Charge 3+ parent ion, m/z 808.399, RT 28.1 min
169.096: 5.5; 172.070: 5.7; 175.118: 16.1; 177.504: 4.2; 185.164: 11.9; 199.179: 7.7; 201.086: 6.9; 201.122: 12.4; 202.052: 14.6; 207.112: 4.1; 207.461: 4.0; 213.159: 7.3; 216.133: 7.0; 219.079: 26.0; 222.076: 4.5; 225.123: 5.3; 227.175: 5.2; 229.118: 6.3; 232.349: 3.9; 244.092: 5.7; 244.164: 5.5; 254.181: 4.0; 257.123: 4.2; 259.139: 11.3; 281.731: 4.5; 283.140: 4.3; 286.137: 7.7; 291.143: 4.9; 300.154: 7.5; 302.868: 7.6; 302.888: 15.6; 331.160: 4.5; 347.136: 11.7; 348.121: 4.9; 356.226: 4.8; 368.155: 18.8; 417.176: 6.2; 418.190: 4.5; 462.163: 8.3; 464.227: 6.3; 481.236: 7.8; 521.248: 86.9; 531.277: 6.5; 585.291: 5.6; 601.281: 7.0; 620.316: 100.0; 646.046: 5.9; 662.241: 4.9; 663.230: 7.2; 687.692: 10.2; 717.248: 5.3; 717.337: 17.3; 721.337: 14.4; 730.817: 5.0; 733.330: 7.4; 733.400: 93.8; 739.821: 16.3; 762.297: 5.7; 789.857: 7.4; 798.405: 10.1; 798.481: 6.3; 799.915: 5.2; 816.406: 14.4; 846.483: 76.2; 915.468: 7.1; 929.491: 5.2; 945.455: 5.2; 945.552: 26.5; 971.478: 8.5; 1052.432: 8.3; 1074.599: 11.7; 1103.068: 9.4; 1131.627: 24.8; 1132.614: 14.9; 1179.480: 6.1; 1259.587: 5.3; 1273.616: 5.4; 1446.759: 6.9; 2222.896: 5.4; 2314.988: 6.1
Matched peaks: y1 +R = 175.118, y4 +GMT = 464.227, y5 +G = 521.248, y6 +V = 620.316, y7 +L = 733.400, y8 +I = 846.483, y9 +V = 945.552, y10 +E = 1074.599, y14 = 1446.759, b2 +AM[Oxidation] = 219.079, b3 +Q[Deamidated] = 348.121, b6 +DAE = 663.230, b7 +V = 762.297, b11 = 1179.480, b14++ +IGE = 739.821, y2-NH3 = 259.139, b14-H2O++ = 730.817, b19-H2O++ = 971.478, internal VI-CO = 185.164, internal IL-CO = 199.179, internal AE = 201.086, internal EV-CO = 201.122, internal VI = 213.159, internal SK = 216.133, internal IL = 227.175, internal EV = 229.118, internal DIG = 286.137, internal AEV = 300.154, internal KSD = 331.160, internal GGMT = 347.136, internal SKSD = 418.190
Assignment: AM[Oxidation]Q[Deamidated]DAEVSKSDIGEVILVGGMTR (0.65); something unlisted (0.35)

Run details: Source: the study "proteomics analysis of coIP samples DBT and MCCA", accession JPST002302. The sample under study is from Mus musculus. Co-immunoprecipitation proteomics from mouse hearts to examine interaction partners of BCKDH complex component DBT and of MCCA in wild type versus mitolnc-deficient mice. Specific antibody pull-downs are compared with IgG control pull-downs, with three biological replicates per group, each analysed as several runs. Conditions of this sample: genotype: wild type; treatment: anti-DBT antibody pull-down. Digestion of the proteins employed trypsin. These are HCD spectra acquired on Q Exactive.